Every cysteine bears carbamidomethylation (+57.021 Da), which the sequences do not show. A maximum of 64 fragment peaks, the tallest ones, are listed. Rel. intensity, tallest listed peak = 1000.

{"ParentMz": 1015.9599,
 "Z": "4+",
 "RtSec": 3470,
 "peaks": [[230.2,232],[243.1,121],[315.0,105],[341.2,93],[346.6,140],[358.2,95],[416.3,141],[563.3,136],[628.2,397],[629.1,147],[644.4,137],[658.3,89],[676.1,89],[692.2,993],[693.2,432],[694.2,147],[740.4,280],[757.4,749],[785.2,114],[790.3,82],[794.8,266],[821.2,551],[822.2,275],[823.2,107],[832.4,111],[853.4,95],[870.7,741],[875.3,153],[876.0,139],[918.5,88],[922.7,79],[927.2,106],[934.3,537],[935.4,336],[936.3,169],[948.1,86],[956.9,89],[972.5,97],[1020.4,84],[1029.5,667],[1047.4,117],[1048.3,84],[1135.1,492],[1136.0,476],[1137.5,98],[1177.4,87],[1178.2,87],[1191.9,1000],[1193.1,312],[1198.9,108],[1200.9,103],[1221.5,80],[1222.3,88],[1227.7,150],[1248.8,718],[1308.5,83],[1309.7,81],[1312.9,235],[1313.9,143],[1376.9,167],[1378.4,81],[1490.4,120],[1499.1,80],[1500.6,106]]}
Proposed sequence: TQQFFDEAELHHQQMADPDLLEESSSLLEPSEM(+15.99)GR, 90%
PTMs: oxidation on M33
Mass error: +0.1 ppm
Matched intensity: 48%
Bonds covered: 13 of 34
Protein match: Isoform 3 of V-type proton ATPase 116 kDa subunit a 1 (ATP6V0A1, Q93050-3)
Species: Homo sapiens
Measured neutral mass: 4059.810 Da
Order not shown by the fragments: T1-Q2, D6-Q14, M15-D19, L21-E22, P30-R35
Annotated peaks:
230.2 → b2
346.6 → y6^2
358.2 → b3
692.2 → y6
693.2 → y6 M+1
794.8 → b20^3
821.2 → y7
822.2 → y7 M+1
870.7 → b14^2
918.5 → b23^3
934.3 → y8
935.4 → y8 M+1
1047.4 → y9
1048.3 → y9 M+1
1135.1 → b19^2
1137.5 → y30^3
1191.9 → b20^2
1221.5 → y11
1308.5 → y12
1312.9 → b22^2
1376.9 → b23^2

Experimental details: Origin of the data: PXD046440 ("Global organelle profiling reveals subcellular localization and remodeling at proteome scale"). The study's record names Homo sapiens and Human coronavirus OC43. Conditions of this sample: strain: HEK293; material: cells. The peptides result from digestion with trypsin. Setup: Orbitrap Fusion Lumos, HCD. Expect fragment mass errors of up to 0.5 m/z.